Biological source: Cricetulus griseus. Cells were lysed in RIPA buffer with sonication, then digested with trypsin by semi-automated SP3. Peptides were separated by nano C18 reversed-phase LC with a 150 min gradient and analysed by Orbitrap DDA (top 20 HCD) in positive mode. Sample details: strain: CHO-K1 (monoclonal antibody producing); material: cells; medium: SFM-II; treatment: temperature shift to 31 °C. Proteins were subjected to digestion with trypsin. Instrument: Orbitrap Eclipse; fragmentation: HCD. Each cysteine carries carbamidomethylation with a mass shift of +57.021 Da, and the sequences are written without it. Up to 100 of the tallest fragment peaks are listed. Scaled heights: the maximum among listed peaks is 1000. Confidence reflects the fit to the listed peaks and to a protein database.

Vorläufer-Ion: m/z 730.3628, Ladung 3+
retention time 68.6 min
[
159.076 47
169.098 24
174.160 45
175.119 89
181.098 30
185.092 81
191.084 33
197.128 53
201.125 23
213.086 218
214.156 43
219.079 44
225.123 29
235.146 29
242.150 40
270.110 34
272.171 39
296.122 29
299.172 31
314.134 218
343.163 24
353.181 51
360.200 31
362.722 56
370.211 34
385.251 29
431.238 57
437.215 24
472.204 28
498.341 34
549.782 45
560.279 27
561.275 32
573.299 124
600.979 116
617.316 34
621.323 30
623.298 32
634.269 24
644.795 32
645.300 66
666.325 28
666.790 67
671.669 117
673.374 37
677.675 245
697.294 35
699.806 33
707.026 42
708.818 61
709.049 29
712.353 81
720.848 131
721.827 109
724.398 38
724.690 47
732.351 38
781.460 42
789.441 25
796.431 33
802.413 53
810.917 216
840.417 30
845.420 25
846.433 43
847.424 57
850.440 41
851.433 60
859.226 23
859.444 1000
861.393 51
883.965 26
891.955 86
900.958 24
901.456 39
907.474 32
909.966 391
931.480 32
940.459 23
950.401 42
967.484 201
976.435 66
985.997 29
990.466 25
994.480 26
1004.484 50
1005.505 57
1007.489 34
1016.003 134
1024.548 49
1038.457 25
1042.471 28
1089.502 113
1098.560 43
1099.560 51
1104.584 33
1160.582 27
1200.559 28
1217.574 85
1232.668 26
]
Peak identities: 175.119: y1 +R; 272.171: y2 +P; 385.251: y3 +L; 498.341: y4 +L; 362.722: y6(2+) +PE; 781.460: y7 +G; 1024.548: y9 +EN; 810.917: y14(2+); 859.444: y15(2+) +P; 909.966: y16(2+) +T; 967.484: y17(2+) +D; 1016.003: y18(2+) +P; 677.675: y18(3+); 159.076: b2 +AS; 472.204: b5 +PDT; 561.275: y10-18(2+); 802.413: y14-17(2+); 850.440: y15-18(2+); 900.958: y16-18(2+); 901.456: y16-17(2+); 1007.489: y18-17(2+); 724.690: precursor-17(3+); 296.122: int PDT-18; 314.134: int PDT
Top candidate: ASPDTPPERVDENGPELLPR
Est. probability: 99%
Modified residues: none
Formula: C93H149N27O34
Monoisotopic mass: 2188.0760 Da
Error: -4.3 ppm
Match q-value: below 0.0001
Measured neutral mass: 2188.067 Da
Residues the ladder does not order: A1-S2, P7-D11, E12-N13, P15-E16